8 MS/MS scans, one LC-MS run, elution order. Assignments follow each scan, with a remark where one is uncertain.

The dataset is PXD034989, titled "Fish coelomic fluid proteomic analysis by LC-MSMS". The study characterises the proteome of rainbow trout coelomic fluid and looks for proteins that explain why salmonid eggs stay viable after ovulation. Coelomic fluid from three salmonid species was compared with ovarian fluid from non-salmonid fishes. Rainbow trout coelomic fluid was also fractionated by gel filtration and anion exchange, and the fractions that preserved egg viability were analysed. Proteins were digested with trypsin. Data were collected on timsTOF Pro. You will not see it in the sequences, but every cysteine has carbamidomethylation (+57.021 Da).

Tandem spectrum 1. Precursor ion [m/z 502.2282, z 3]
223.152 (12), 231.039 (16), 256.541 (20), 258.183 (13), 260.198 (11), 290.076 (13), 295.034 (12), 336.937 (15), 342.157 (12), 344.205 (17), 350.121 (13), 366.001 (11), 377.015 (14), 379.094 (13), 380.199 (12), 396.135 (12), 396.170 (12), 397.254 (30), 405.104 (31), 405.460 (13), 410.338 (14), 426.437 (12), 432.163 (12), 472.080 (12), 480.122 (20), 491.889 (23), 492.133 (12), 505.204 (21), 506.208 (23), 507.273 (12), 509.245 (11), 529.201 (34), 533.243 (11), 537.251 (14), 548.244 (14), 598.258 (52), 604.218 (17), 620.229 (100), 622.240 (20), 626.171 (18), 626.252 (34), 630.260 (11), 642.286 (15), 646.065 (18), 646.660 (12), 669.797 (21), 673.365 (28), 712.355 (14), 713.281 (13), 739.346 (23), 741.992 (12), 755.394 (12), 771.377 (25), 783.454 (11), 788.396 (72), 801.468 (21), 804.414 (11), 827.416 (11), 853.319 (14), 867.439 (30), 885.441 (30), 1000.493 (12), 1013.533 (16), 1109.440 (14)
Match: KSCEDPDFEHLK
Probability: 0.99
Theoretical neutral mass: 1503.6664 Da
Bond coverage: 6 of 11
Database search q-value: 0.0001
Identified fragments:
223.152 12 ?
231.039 16 ?
256.541 20 ?
258.183 13 ?
260.198 11 y2+
290.076 13 ?
295.034 12 ?
336.937 15 ?
342.157 12 ?
344.205 17 ?
350.121 13 ?
366.001 11 ?
377.015 14 ?
379.094 13 ?
380.199 12 ?
396.135 12 ?
396.170 12 ?
397.254 30 y3+
405.104 31 internal-CED
405.460 13 ?
410.338 14 ?
426.437 12 ?
432.163 12 ?
472.080 12 ?
480.122 20 ?
491.889 23 ?
492.133 12 ?
505.204 21 b4+
506.208 23 ?
507.273 12 ?
509.245 11 ?
529.201 34 internal-DFEH
533.243 11 ?
537.251 14 ?
548.244 14 ?
598.258 52 ?
604.218 17 ?
620.229 100 b5+
622.240 20 ?
626.171 18 ?
626.252 34 internal-PDFEH
630.260 11 ?
642.286 15 ?
646.065 18 ?
646.660 12 ?
669.797 21 ?
673.365 28 y5+
712.355 14 ?
713.281 13 ?
739.346 23 ?
741.992 12 ?
755.394 12 ?
771.377 25 y6-NH3+
783.454 11 ?
788.396 72 y6+
801.468 21 ?
804.414 11 ?
827.416 11 ?
853.319 14 ?
867.439 30 y7-H2O+
885.441 30 y7+
1000.493 12 y8+
1013.533 16 ?
1109.440 14 ?

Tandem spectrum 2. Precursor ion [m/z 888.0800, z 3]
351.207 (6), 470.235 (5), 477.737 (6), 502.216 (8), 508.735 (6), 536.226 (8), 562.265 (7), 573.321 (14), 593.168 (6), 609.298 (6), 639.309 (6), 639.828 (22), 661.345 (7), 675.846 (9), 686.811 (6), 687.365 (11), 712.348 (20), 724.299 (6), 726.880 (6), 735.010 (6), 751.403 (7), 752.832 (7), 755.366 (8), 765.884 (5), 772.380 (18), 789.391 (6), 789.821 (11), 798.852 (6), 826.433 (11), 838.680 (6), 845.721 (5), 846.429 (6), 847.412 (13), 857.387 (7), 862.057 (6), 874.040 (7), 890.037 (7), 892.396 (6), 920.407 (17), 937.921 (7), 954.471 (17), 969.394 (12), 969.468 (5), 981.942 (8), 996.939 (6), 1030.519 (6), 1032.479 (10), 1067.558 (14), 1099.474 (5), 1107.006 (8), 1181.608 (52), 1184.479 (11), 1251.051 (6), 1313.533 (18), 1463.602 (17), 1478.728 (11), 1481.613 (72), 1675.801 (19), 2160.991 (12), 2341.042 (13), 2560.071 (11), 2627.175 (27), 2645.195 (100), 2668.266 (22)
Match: KDEEPILELNPAENTDSESTESSK
Probability: 0.90
Theoretical neutral mass: 2661.2141 Da
Bond coverage: 11 of 23
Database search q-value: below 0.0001
Identified fragments:
351.207 6 ?
470.235 5 ?
477.737 6 b8++
502.216 8 b4+
508.735 6 ?
536.226 8 ?
562.265 7 ?
573.321 14 ?
593.168 6 ?
609.298 6 ?
639.309 6 ?
639.828 22 b11++
661.345 7 ?
675.846 9 ?
686.811 6 ?
687.365 11 ?
712.348 20 b6+
724.299 6 ?
726.880 6 ?
735.010 6 ?
751.403 7 ?
752.832 7 ?
755.366 8 ?
765.884 5 ?
772.380 18 ?
789.391 6 ?
789.821 11 y15-NH3++
798.852 6 ?
826.433 11 ?
838.680 6 ?
845.721 5 ?
846.429 6 ?
847.412 13 b15++
857.387 7 ?
862.057 6 ?
874.040 7 ?
890.037 7 ?
892.396 6 ?
920.407 17 ?
937.921 7 ?
954.471 17 b8+
969.394 12 y9+
969.468 5 ?
981.942 8 ?
996.939 6 ?
1030.519 6 ?
1032.479 10 y19++
1067.558 14 b9+
1099.474 5 ?
1107.006 8 b20++
1181.608 52 b10+
1184.479 11 y11+
1251.051 6 ?
1313.533 18 y12+
1463.602 17 y14-H2O+
1478.728 11 b13+
1481.613 72 y14+
1675.801 19 b15-H2O+
2160.991 12 y20+
2341.042 13 ?
2560.071 11 ?
2627.175 27 ?
2645.195 100 ?
2668.266 22 ?

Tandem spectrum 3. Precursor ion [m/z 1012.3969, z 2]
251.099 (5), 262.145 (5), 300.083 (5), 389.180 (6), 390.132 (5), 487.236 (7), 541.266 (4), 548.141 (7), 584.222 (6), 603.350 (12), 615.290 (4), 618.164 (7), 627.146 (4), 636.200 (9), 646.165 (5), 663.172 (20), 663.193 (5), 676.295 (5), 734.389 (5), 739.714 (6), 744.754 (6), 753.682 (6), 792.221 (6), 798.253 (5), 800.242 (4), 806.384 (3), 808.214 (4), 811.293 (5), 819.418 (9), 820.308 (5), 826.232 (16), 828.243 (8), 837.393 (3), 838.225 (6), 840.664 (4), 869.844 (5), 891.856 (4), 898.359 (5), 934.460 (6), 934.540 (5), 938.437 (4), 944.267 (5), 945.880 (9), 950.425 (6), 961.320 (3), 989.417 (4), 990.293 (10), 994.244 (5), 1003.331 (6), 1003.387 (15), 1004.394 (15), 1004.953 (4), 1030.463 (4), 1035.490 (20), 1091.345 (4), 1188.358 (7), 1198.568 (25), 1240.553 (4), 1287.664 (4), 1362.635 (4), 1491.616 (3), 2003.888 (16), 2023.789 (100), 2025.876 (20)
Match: SDDDDDYYTDSEEIVSR
Probability: 0.90
Theoretical neutral mass: 2022.7814 Da
Bond coverage: 7 of 16
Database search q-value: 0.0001
Identified fragments:
251.099 5 ?
262.145 5 ?
300.083 5 b3-H2O+
389.180 6 ?
390.132 5 ?
487.236 7 ?
541.266 4 ?
548.141 7 b5+
584.222 6 ?
603.350 12 y5+
615.290 4 ?
618.164 7 ?
627.146 4 ?
636.200 9 ?
646.165 5 ?
663.172 20 b6+
663.193 5 ?
676.295 5 ?
734.389 5 ?
739.714 6 ?
744.754 6 ?
753.682 6 ?
792.221 6 ?
798.253 5 ?
800.242 4 ?
806.384 3 ?
808.214 4 b7-H2O+
811.293 5 ?
819.418 9 y7+
820.308 5 ?
826.232 16 b7+
828.243 8 ?
837.393 3 ?
838.225 6 ?
840.664 4 ?
869.844 5 ?
891.856 4 ?
898.359 5 ?
934.460 6 y8+
934.540 5 ?
938.437 4 ?
944.267 5 ?
945.880 9 ?
950.425 6 ?
961.320 3 ?
989.417 4 ?
990.293 10 ?
994.244 5 ?
1003.331 6 ?
1003.387 15 precursor-H2O++
1004.394 15 ?
1004.953 4 ?
1030.463 4 ?
1035.490 20 y9+
1091.345 4 ?
1188.358 7 ?
1198.568 25 y10+
1240.553 4 ?
1287.664 4 ?
1362.635 4 ?
1491.616 3 ?
2003.888 16 ?
2023.789 100 precursor+
2025.876 20 ?

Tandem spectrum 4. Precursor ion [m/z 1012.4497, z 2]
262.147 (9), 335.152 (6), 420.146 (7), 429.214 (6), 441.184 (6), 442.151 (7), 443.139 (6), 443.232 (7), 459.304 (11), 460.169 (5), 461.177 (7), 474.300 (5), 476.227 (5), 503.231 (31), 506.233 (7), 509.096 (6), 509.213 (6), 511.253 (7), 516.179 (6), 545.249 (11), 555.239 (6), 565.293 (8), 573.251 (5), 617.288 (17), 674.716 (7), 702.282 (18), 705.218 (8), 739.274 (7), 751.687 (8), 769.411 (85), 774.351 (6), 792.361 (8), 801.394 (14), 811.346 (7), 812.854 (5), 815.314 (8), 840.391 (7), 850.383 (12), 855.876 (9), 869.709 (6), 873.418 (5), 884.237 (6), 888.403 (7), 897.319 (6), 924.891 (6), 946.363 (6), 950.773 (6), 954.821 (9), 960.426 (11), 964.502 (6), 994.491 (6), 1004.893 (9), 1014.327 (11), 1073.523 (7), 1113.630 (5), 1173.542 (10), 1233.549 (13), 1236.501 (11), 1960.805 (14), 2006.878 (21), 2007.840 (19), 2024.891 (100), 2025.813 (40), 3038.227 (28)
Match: NDETLFACGTNALNPACR
Probability: 0.90
Theoretical neutral mass: 2022.8888 Da
Bond coverage: 8 of 17
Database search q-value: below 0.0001
Identified fragments:
262.147 9 ?
335.152 6 y2+
420.146 7 ?
429.214 6 ?
441.184 6 ?
442.151 7 b4-H2O+
443.139 6 b4-NH3+
443.232 7 ?
459.304 11 ?
460.169 5 b4+
461.177 7 ?
474.300 5 ?
476.227 5 ?
503.231 31 y4+
506.233 7 ?
509.096 6 ?
509.213 6 ?
511.253 7 ?
516.179 6 ?
545.249 11 ?
555.239 6 b5-H2O+
565.293 8 ?
573.251 5 b5+
617.288 17 y5+
674.716 7 ?
702.282 18 ?
705.218 8 ?
739.274 7 ?
751.687 8 ?
769.411 85 ?
774.351 6 y14-NH3++
792.361 8 ?
801.394 14 y7+
811.346 7 ?
812.854 5 ?
815.314 8 ?
840.391 7 ?
850.383 12 ?
855.876 9 ?
869.709 6 ?
873.418 5 ?
884.237 6 ?
888.403 7 ?
897.319 6 ?
924.891 6 ?
946.363 6 ?
950.773 6 ?
954.821 9 ?
960.426 11 ?
964.502 6 ?
994.491 6 ?
1004.893 9 ?
1014.327 11 ?
1073.523 7 y10+
1113.630 5 ?
1173.542 10 ?
1233.549 13 y11+
1236.501 11 ?
1960.805 14 ?
2006.878 21 ?
2007.840 19 ?
2024.891 100 ?
2025.813 40 ?
3038.227 28 ?

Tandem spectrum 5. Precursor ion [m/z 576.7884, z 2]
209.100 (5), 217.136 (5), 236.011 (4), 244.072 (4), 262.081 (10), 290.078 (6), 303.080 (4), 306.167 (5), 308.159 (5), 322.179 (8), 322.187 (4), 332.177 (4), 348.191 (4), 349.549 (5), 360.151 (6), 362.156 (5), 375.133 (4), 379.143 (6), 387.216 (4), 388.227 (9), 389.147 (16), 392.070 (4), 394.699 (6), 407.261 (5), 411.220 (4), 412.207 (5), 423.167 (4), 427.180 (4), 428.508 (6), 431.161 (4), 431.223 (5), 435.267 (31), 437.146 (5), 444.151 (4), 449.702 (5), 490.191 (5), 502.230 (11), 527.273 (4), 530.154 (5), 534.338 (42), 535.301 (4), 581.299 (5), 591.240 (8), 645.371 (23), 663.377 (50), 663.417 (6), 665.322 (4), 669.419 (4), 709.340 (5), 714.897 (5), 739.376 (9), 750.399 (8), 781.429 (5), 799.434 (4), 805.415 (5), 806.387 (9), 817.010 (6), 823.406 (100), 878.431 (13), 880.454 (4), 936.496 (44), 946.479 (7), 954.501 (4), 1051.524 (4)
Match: TDLCEVIFR
Probability: 0.99
Theoretical neutral mass: 1151.5645 Da
Bond coverage: 7 of 8
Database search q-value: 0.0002
Identified fragments:
209.100 5 ?
217.136 5 ?
236.011 4 ?
244.072 4 ?
262.081 10 internal-CE-CO
290.078 6 internal-CE
303.080 4 ?
306.167 5 ?
308.159 5 ?
322.179 8 ?
322.187 4 y2+
332.177 4 ?
348.191 4 ?
349.549 5 ?
360.151 6 ?
362.156 5 ?
375.133 4 ?
379.143 6 ?
387.216 4 ?
388.227 9 ?
389.147 16 internal-DLC
392.070 4 ?
394.699 6 ?
407.261 5 ?
411.220 4 ?
412.207 5 y6++
423.167 4 ?
427.180 4 ?
428.508 6 ?
431.161 4 ?
431.223 5 ?
435.267 31 y3+
437.146 5 ?
444.151 4 ?
449.702 5 ?
490.191 5 b4+
502.230 11 internal-LCEV
527.273 4 ?
530.154 5 ?
534.338 42 y4+
535.301 4 ?
581.299 5 ?
591.240 8 ?
645.371 23 y5-H2O+
663.377 50 y5+
663.417 6 ?
665.322 4 ?
669.419 4 ?
709.340 5 ?
714.897 5 ?
739.376 9 ?
750.399 8 ?
781.429 5 ?
799.434 4 ?
805.415 5 y6-H2O+
806.387 9 y6-NH3+
817.010 6 ?
823.406 100 y6+
878.431 13 ?
880.454 4 ?
936.496 44 y7+
946.479 7 ?
954.501 4 ?
1051.524 4 y8+

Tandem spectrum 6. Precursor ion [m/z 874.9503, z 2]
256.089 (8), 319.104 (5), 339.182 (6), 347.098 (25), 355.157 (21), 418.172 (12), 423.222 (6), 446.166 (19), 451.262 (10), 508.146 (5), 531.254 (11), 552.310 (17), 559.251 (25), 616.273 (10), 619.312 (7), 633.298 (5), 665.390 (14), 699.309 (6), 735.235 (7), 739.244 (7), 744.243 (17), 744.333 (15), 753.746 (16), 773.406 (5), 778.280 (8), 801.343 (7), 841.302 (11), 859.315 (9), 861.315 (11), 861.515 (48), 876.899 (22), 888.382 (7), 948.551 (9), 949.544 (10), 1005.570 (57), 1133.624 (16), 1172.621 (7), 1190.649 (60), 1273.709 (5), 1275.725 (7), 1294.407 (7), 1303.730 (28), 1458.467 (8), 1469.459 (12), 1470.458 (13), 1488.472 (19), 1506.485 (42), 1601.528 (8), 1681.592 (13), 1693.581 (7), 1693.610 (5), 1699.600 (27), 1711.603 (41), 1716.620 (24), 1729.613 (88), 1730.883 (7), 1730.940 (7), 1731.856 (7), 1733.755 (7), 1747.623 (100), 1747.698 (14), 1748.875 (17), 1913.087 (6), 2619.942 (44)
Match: ADCVLGQGSPVLTLYR
Probability: 0.99
Theoretical neutral mass: 1747.8927 Da
Bond coverage: 10 of 15
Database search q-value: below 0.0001
Identified fragments:
256.089 8 ?
319.104 5 a3+
339.182 6 ?
347.098 25 b3+
355.157 21 ?
418.172 12 a4+
423.222 6 ?
446.166 19 b4+
451.262 10 y3+
508.146 5 ?
531.254 11 a5+
552.310 17 y4+
559.251 25 b5+
616.273 10 b6+
619.312 7 ?
633.298 5 ?
665.390 14 y5+
699.309 6 ?
735.235 7 ?
739.244 7 ?
744.243 17 ?
744.333 15 b7+
753.746 16 ?
773.406 5 y14-NH3++
778.280 8 ?
801.343 7 b8+
841.302 11 ?
859.315 9 ?
861.315 11 ?
861.515 48 y7+
876.899 22 ?
888.382 7 b9+
948.551 9 y8+
949.544 10 ?
1005.570 57 y9+
1133.624 16 y10+
1172.621 7 y11-H2O+
1190.649 60 y11+
1273.709 5 ?
1275.725 7 ?
1294.407 7 ?
1303.730 28 y12+
1458.467 8 ?
1469.459 12 ?
1470.458 13 ?
1488.472 19 ?
1506.485 42 ?
1601.528 8 ?
1681.592 13 ?
1693.581 7 ?
1693.610 5 ?
1699.600 27 ?
1711.603 41 ?
1716.620 24 ?
1729.613 88 ?
1730.883 7 ?
1730.940 7 ?
1731.856 7 ?
1733.755 7 ?
1747.623 100 ?
1747.698 14 ?
1748.875 17 ?
1913.087 6 ?
2619.942 44 ?

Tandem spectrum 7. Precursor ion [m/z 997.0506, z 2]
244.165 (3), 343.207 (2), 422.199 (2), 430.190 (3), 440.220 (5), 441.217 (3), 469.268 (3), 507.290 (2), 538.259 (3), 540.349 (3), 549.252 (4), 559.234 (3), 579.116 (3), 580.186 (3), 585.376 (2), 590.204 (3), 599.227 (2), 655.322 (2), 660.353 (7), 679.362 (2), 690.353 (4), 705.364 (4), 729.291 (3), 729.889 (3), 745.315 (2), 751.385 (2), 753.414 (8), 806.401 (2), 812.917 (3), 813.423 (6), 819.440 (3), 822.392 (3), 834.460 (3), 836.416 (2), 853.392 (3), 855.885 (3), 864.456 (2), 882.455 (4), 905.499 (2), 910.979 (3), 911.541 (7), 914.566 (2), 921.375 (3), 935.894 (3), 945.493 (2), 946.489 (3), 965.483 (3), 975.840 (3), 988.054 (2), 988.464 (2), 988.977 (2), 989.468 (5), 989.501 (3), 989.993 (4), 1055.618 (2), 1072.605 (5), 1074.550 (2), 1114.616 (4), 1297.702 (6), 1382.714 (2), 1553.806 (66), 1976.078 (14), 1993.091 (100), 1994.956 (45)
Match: IVGGQLQGQGGSPWQVLLR
Probability: 0.60
Not ruled out: other (prob. 0.40)
Identified fragments:
244.165 3 ?
343.207 2 ?
422.199 2 ?
430.190 3 ?
440.220 5 ?
441.217 3 ?
469.268 3 ?
507.290 2 ?
538.259 3 ?
540.349 3 ?
549.252 4 ?
559.234 3 ?
579.116 3 ?
580.186 3 ?
585.376 2 ?
590.204 3 ?
599.227 2 ?
655.322 2 ?
660.353 7 ?
679.362 2 ?
690.353 4 ?
705.364 4 ?
729.291 3 ?
729.889 3 ?
745.315 2 ?
751.385 2 ?
753.414 8 b8+
806.401 2 ?
812.917 3 ?
813.423 6 ?
819.440 3 ?
822.392 3 ?
834.460 3 ?
836.416 2 ?
853.392 3 ?
855.885 3 ?
864.456 2 b9-NH3+
882.455 4 y17-NH3++
905.499 2 ?
910.979 3 ?
911.541 7 y7+
914.566 2 ?
921.375 3 ?
935.894 3 ?
945.493 2 ?
946.489 3 ?
965.483 3 ?
975.840 3 ?
988.054 2 precursor-H2O++
988.464 2 ?
988.977 2 ?
989.468 5 ?
989.501 3 ?
989.993 4 ?
1055.618 2 y9+
1072.605 5 ?
1074.550 2 ?
1114.616 4 ?
1297.702 6 y12+
1382.714 2 ?
1553.806 66 ?
1976.078 14 ?
1993.091 100 precursor+
1994.956 45 ?

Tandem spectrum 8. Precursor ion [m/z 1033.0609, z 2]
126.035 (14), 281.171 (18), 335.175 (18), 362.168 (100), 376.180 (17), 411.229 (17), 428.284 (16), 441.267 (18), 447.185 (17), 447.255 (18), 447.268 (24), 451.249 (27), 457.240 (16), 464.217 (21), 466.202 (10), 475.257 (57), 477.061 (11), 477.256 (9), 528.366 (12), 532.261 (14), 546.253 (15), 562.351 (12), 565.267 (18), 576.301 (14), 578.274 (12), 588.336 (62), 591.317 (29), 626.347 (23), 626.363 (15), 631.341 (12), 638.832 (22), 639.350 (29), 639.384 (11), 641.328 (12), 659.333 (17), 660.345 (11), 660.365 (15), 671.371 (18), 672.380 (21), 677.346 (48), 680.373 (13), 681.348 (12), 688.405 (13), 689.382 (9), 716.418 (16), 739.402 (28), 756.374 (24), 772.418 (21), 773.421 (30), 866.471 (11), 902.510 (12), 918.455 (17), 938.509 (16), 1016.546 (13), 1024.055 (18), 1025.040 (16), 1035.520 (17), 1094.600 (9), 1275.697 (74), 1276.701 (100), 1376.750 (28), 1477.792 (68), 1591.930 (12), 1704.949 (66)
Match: FDVILTTPQIYSVGDVGLK
Probability: 0.45
Not ruled out: FDVILTTPQLYSVGDVGLK (prob. 0.45)
Identified fragments for the first candidate:
126.035 14 ?
281.171 18 ?
335.175 18 ?
362.168 100 b3+
376.180 17 ?
411.229 17 ?
428.284 16 ?
441.267 18 ?
447.185 17 ?
447.255 18 ?
447.268 24 ?
451.249 27 ?
457.240 16 b4-H2O+
464.217 21 ?
466.202 10 ?
475.257 57 b4+
477.061 11 ?
477.256 9 ?
528.366 12 ?
532.261 14 ?
546.253 15 ?
562.351 12 ?
565.267 18 ?
576.301 14 ?
578.274 12 ?
588.336 62 b5+
591.317 29 ?
626.347 23 ?
626.363 15 ?
631.341 12 ?
638.832 22 ?
639.350 29 ?
639.384 11 ?
641.328 12 ?
659.333 17 ?
660.345 11 ?
660.365 15 ?
671.371 18 b6-H2O+
672.380 21 ?
677.346 48 ?
680.373 13 y13-NH3++
681.348 12 ?
688.405 13 ?
689.382 9 b6+
716.418 16 ?
739.402 28 y14++
756.374 24 ?
772.418 21 b7-H2O+
773.421 30 ?
866.471 11 ?
902.510 12 ?
918.455 17 ?
938.509 16 ?
1016.546 13 ?
1024.055 18 precursor-H2O++
1025.040 16 ?
1035.520 17 ?
1094.600 9 ?
1275.697 74 y12+
1276.701 100 y12+ isotope
1376.750 28 y13+
1477.792 68 b13+
1591.930 12 ?
1704.949 66 ?